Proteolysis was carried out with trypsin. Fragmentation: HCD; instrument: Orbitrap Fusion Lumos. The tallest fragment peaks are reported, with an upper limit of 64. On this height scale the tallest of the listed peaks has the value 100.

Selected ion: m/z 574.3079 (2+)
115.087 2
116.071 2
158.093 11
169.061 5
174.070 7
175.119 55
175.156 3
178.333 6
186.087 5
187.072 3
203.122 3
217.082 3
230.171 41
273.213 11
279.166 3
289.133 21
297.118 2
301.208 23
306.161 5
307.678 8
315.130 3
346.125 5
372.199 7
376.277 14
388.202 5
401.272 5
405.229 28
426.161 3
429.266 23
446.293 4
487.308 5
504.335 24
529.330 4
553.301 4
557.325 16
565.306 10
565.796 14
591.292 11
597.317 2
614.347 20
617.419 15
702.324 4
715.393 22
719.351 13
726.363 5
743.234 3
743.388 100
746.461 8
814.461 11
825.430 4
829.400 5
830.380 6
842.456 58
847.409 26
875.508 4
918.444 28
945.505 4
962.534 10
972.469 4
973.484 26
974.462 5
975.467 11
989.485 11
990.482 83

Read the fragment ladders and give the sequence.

Precursor at m/z 574.3079 and 2+, hence neutral mass 1146.601 Da.

y series, reading in from the C-terminus, initial value water plus a proton (19.018):
y1 175.119: +156.101 = R
y2 306.161: +131.042 = M
y3 405.229: +99.068 = V
y ion 591.292: +186.063 = a gap that may be W, or A + D, or E + G (this step gives no order)
y ion 719.351: +128.059 = Q
y ion 847.409: +128.058 = Q
From the last y ion to the intact peptide (MH+): 300.20 = A with the terminal +229.16

b series, read from the N-terminus, beginning at a proton (1.007):
b1 301.208: +300.201 = A with the terminal +229.16
b2 429.266: +128.058 = Q
b3 557.325: +128.059 = Q
b4 614.347: +57.022 = G
b5 743.388: +129.041 = E
b6 842.456: +99.068 = V
From the final b ion to the full peptide (MH+, water subtracted): 287.14 = a gap that may be M + R, or T + W (this step gives no order)

Assigned peptide [TMT6plex]-AQQGEVMR, theoretical mass 1146.602 Da.

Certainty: near certain, 99%
Fragment annotation:
158.093  y1-NH3+
169.061  internal GE-H2O
175.119  y1+
186.087  internal QG
187.072  internal GE
230.171  whole tag
273.213  a1+
289.133  y2-NH3+
297.118  internal QGE-H2O
301.208  b1+
306.161  y2+
315.130  internal QGE
388.202  y3-NH3+
401.272  a2+
405.229  y3+
429.266  b2+
529.330  a3+
557.325  b3+
565.306  prec-H2O++
565.796  prec-NH3++
591.292  y5+
597.317  b4-NH3+
614.347  b4+
702.324  y6-NH3+
715.393  a5+
719.351  y6+
726.363  b5-NH3+
743.388  b5+
814.461  a6+
825.430  b6-NH3+
829.400  y7-H2O+
830.380  y7-NH3+
842.456  b6+
847.409  y7+